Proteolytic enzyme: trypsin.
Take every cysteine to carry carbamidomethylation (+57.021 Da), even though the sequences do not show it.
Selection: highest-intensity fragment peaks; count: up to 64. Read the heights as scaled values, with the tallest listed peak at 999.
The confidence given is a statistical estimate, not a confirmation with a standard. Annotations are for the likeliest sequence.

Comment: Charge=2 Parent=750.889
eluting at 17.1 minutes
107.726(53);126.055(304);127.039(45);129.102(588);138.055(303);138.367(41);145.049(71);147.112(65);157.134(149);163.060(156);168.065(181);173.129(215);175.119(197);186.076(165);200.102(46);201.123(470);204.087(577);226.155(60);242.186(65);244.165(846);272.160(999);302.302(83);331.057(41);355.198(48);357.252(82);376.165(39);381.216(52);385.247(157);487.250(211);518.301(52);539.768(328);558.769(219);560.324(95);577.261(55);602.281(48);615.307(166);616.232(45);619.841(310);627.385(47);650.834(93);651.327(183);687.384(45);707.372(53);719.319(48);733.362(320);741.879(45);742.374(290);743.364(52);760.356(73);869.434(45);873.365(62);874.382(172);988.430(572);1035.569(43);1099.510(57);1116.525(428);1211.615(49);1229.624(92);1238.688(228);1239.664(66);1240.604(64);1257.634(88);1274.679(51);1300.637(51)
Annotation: 147.112 [y1], 244.165 [y2], 487.250 [y4], 602.281 [y5], 760.356 [y7], 874.382 [y8], 988.430 [y9], 1116.525 [y10], 558.769 [y10++], 1229.624 [y11], 615.307 [y11++], 1300.637 [y12], 650.834 [y12++], 707.372 [y13++], 201.123 [b2], 272.160 [b3], 385.247 [b4], 627.385 [b6], 129.102 [y1-H2O], 226.155 [y2-H2O], 355.198 [y3-H2O], 1099.510 [y10-NH3], 1211.615 [y11-H2O], 1240.604 [b12-NH3], 173.129 [a2], 357.252 [a4], 741.879 [precursor-H2O++], 742.374 [precursor-NH3++], 242.186 [internal-IK]
Interpretation: SLAIKNNSADNEPK 99%
Modifications: none
Explained intensity: 58%
Bonds covered: 11 of 13
Measured neutral mass: 1499.763 Da
Residues whose order the peaks leave open: S8-A9, N11-E12